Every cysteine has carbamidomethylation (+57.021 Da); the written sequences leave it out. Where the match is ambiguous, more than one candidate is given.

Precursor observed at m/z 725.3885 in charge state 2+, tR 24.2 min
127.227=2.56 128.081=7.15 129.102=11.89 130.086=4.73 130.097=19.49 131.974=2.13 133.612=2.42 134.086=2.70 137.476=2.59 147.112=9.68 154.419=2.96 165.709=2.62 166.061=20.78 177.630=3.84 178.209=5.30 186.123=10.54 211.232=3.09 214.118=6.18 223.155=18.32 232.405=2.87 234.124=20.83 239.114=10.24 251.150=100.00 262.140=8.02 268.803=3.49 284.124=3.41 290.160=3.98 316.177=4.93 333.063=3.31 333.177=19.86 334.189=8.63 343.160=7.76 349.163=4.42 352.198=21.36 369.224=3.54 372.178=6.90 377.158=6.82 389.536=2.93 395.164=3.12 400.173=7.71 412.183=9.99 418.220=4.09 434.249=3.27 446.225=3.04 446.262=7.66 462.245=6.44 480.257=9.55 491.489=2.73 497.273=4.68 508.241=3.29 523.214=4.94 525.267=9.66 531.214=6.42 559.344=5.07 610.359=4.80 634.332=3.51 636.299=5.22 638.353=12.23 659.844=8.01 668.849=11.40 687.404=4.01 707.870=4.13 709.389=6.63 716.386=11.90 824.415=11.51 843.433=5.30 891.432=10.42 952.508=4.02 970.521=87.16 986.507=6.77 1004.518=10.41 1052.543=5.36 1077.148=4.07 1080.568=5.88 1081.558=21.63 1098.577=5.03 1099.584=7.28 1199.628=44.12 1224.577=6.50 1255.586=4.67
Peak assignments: 147.112 is y1 +K, 262.140 is y2 +D, 333.177 is y3 +A, 446.262 is y4 +I, 559.344 is y5 +L, 687.404 is y6 +Q, 970.521 is y9 +PGE, 1098.577 is y10 +Q, 1199.628 is y11 +T, 668.849 is y12^2+ +H, 251.150 is b2 +LH, 352.198 is b3 +T, 480.257 is b4 +Q, 634.332 is b6 +PG, 891.432 is b8 +EQ, 446.225 is b8^2+, 1004.518 is b9 +L, 129.102 is y1-18, 130.086 is y1-17, 952.508 is y9-18, 1080.568 is y10-18, 1081.558 is y10-17, 659.844 is y12-18^2+, 334.189 is b3-18, 462.245 is b4-18, 986.507 is b9-18, 1099.584 is b10-18, 223.155 is a2, 716.386 is prec-18^2+, 239.114 is int(HT), 284.124 is int(PGE), 412.183 is int(QPGE), 525.267 is int(PGEQL), 638.353 is int(PGEQLI)
Leading candidate: LHTQPGEQLIADK (high)
Modifications: none; Formula: C63H104N18O21; Bonds covered: 11 of 12; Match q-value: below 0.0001; From protein: Threonine aldolase (Fjoh_2554, A5FGT9); Location: 69-81; Observed mass: 1448.762 Da; Order not fixed by the main ion series: P5-G6

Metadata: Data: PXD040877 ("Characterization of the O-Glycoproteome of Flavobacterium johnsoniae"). Species sampled: Flavobacterium johnsoniae UW101. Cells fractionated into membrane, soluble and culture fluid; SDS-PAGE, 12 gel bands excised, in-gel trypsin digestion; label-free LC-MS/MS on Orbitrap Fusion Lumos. Proteolysis: trypsin. Mass spectrometer used: Orbitrap Fusion Lumos.